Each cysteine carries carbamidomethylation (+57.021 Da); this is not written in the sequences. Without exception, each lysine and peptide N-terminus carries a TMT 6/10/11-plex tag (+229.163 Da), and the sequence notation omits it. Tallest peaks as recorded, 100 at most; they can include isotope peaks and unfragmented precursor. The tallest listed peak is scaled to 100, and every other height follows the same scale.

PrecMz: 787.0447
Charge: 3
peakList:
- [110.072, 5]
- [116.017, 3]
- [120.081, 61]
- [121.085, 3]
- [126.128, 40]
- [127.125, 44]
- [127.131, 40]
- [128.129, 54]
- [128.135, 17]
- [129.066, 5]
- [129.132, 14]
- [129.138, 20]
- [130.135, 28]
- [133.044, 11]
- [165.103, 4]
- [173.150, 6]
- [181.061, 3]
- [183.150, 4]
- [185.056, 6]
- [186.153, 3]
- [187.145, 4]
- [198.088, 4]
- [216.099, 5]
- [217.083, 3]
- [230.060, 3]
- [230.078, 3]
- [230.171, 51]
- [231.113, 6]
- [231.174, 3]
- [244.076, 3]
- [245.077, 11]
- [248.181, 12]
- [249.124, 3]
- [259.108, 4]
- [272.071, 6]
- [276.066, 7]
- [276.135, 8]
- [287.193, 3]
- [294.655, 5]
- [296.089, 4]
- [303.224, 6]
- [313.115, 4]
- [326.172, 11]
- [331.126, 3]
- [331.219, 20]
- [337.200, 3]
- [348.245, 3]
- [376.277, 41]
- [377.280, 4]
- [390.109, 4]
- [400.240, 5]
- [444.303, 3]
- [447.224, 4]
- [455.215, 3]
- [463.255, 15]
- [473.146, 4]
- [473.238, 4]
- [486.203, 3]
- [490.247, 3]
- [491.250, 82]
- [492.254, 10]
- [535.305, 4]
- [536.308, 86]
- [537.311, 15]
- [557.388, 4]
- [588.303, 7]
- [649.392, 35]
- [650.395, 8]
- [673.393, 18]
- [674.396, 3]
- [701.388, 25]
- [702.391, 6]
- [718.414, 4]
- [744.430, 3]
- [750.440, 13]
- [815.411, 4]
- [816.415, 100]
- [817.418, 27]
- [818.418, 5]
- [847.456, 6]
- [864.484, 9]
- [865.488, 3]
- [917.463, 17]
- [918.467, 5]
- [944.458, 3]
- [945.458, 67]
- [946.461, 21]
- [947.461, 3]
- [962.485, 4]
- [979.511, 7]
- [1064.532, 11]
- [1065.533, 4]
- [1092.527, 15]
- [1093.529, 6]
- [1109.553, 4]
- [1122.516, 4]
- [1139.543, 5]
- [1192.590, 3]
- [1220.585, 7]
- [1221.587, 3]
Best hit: TCPLDEFQCN[Deamidated]NTLCK (fairly confident)
Precursor error: +2.7 ppm | Taxon: Mus musculus | Neutral mass: 2358.112 Da
Explained peaks:
mz,ion
120.081,immonium F
121.085,immonium F+i
126.128,reporter ion
127.125,reporter ion
127.131,reporter ion
128.129,reporter ion
128.135,reporter ion
129.132,reporter ion
129.138,reporter ion
130.135,reporter ion
133.044,immonium C(cam)
198.088,internal NT-18
216.099,internal NT
217.083,internal DE-28
230.078,internal N[Deamidated]N
230.171,cleaved tag
231.174,cleaved tag+i
245.077,internal DE
276.066,internal CN[Deamidated]
276.135,internal FQ
303.224,a1
313.115,internal N[Deamidated]NT-18
326.172,internal PLD
331.126,internal N[Deamidated]NT
331.219,b1
376.277,y1
377.280,y1+i
390.109,internal CN[Deamidated]N
455.215,internal PLDE
463.255,a2
473.238,b2-18
486.203,internal CPLD
491.250,b2
492.254,b2+i
536.308,y2
537.311,y2+i
588.303,b3
649.392,y3
650.395,y3+i
673.393,a4
674.396,a4+i
701.388,b4
702.391,b4+i
750.440,y4
816.415,b5
817.418,b5+i
818.418,b5+2i
847.456,y5-17
864.484,y5
865.488,y5+i
917.463,a6
918.467,a6+i
945.458,b6
946.461,b6+i
947.461,b6+2i
962.485,y6-17
979.511,y6
1064.532,a7
1065.533,a7+i
1092.527,b7
1093.529,b7+i
1122.516,y7-17
1139.543,y7
1192.590,a8
1220.585,b8
1221.587,b8+i

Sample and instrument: Species sampled: Mus musculus.